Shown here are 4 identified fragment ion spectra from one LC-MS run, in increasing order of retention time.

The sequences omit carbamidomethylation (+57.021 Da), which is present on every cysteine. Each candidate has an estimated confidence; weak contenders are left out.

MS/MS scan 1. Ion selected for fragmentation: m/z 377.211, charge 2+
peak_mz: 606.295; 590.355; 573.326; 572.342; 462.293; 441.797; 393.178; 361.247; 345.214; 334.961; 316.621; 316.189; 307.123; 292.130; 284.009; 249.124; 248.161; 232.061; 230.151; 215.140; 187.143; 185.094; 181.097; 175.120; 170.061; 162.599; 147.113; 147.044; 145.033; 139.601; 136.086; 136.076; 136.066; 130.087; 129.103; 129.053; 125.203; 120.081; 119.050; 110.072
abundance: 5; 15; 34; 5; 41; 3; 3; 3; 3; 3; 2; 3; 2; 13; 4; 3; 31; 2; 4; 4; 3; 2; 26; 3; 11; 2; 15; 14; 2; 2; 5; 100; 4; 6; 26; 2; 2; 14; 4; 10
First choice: YQTITK
Match confidence: confident
Bond coverage: 5 of 5
Annotated peaks: 147.113 [y1], 248.161 [y2], 361.247 [y3], 462.293 [y4], 590.355 [y5], 292.130 [b2], 393.178 [b3], 129.103 [y1-H2O], 130.087 [y1-NH3], 230.151 [y2-H2O], 572.342 [y5-H2O], 573.326 [y5-NH3], 187.143 [int(TI-CO)], 215.140 [int(TI)], 316.189 [int(TIT)], 136.076 [immonium Y]

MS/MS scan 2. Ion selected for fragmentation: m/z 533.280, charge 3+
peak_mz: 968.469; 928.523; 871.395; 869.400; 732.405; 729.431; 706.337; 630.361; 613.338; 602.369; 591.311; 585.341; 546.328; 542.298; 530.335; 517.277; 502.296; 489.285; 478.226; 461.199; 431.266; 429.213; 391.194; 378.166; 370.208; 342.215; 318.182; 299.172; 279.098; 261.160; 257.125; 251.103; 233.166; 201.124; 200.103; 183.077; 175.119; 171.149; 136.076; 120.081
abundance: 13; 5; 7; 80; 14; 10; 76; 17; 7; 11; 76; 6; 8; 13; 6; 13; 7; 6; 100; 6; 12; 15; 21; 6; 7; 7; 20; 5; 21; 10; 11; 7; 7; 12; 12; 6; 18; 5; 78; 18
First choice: AQGIFLVYDISSER
Match confidence: confident
Bond coverage: 11 of 13
Annotated peaks: 175.119 [y1], 391.194 [y3], 478.226 [y4], 591.311 [y5], 706.337 [y6], 869.400 [y7], 968.469 [y8], 200.103 [b2], 257.125 [b3], 370.208 [b4], 517.277 [b5], 630.361 [b6], 729.431 [b7], 461.199 [y4-NH3], 183.077 [b2-NH3], 613.338 [b6-NH3], 342.215 [a4], 489.285 [a5], 602.369 [a6], 201.124 [int(IS)], 233.166 [int(IF-CO)], 251.103 [int(YD-CO)], 261.160 [int(IF)], 279.098 [int(YD)], 299.172 [int(QGI)], 318.182 [int(GIF)], 378.166 [int(VYD)], 431.266 [int(GIFL)], 120.081 [immonium F], 136.076 [immonium Y]

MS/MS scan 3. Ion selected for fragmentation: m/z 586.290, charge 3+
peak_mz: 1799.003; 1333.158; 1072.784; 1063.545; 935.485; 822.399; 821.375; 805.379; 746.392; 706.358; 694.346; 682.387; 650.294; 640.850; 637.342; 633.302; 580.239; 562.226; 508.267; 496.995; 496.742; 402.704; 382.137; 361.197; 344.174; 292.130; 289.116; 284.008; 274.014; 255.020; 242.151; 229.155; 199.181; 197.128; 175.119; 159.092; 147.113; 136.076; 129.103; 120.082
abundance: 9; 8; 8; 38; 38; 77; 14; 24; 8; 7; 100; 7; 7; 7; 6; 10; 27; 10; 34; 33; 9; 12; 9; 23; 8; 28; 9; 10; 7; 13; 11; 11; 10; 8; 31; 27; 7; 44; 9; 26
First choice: YQSNSIQIQWFWR with an M+1 precursor
Match confidence: fairly confident
Bond coverage: 9 of 12
Annotated peaks: 175.119 [y1], 361.197 [y2], 508.267 [y3], 694.346 [y4], 822.399 [y5], 935.485 [y6], 1063.545 [y7], 292.130 [b2], 580.239 [b5], 821.375 [b7], 344.174 [y2-NH3], 805.379 [y5-NH3], 562.226 [b5-H2O], 242.151 [int(IQ)], 289.116 [int(SNS)], 120.082 [immonium F], 136.076 [immonium Y], 159.092 [immonium W]

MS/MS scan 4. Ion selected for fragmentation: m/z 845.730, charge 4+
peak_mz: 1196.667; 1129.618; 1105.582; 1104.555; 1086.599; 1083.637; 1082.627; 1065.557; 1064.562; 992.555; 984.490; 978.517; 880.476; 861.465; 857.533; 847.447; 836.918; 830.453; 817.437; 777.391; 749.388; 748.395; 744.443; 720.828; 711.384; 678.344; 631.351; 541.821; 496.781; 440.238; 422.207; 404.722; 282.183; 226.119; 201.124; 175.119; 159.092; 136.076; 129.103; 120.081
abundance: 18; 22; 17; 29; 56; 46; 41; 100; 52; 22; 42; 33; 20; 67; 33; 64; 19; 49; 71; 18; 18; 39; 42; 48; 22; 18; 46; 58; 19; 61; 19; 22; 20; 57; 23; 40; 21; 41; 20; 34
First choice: QVIQQNPALLPALLQQLGQENPQLLQQISR with an M+1 precursor
Match confidence: fairly confident
Bond coverage: 8 of 29
Annotated peaks: 175.119 [y1], 631.351 [y5], 744.443 [y6], 857.533 [y7], 1082.627 [y9], 541.821 [y9²⁺], 1196.667 [y10], 711.384 [b6], 992.555 [b9], 861.465 [b8-H2O], 282.183 [int(PAL)], 1083.637 [y9 13C]

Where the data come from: The sample material stems from Homo sapiens. The digestion used trypsin. Ion dissociation was performed by HCD.